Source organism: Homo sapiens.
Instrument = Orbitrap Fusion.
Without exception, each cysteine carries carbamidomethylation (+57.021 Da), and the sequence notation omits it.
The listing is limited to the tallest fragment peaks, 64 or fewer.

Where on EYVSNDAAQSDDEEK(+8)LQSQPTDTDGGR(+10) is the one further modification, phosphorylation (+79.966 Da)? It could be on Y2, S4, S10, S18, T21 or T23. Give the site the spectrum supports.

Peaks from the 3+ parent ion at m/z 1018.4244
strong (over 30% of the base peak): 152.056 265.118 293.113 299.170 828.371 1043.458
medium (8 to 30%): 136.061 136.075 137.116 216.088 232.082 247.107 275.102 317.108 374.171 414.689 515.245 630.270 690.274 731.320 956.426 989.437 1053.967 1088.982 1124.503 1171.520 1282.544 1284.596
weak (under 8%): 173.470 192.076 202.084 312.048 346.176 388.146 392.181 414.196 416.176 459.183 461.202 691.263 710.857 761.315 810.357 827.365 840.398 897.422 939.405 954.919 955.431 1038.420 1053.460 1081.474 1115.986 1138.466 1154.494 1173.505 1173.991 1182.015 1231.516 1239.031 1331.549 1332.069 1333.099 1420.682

Site: S10. Peptide: EYVSNDAAQS(ph)DDEEK(+8)LQSQPTDTDGGR(+10). S10 fits y18(2+) at 1038.420 and y21(2+) at 1173.505; the alternative, S4, fails to. What is seen for b2 at 293.113, b3 at 392.181 and y21(2+) at 1173.505 fits S10 and does not fit Y2. The modification must be on S10, not on S18, to fit y10 at 1043.458, y11 at 1171.520 and y12 at 1284.596.

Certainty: secure, 99%
Labelled peaks: 828.371 is y8 | 265.118 is a2 | 293.113 is b2 | 299.170 is y3 | 1043.458 is y10 | 515.245 is y5 | 1171.520 is y11 | 374.171 is b3-18 | 1088.982 is y20-98(2+) | 317.108 is internal SND | 275.102 is b2-18 | 1282.544 is y24-98(2+) | 690.274 is b6-18 | 956.426 is y9 | 1124.503 is y21-98(2+) | 1284.596 is y12 | 989.437 is y18-98(2+) | 731.320 is y7 | 1053.967 is y19-98(2+)+i | 630.270 is y6 | 414.689 is y8(2+) | 136.075 is imm(Y) | 1182.015 is y22-98(2+) | 461.202 is b4-18 | 810.357 is y8-18 | 955.431 is y17(2+)+i | 392.181 is b3 | 1173.505 is y21(2+) | 416.176 is internal VSND | 939.405 is y9-17 | 1053.460 is y19-98(2+) | 691.263 is b6-17 | 1154.494 is y11-17 | 710.857 is y13(2+) | 388.146 is internal SNDA | 202.084 is internal SN | 1332.069 is y25-98(2+) | 1173.991 is y21(2+)+i | 414.196 is y4 | 1038.420 is y18(2+) | 761.315 is b7-18 | 954.919 is y17(2+) | 1331.549 is y24(2+) | 1239.031 is y23-98(2+) | 897.422 is y16(2+)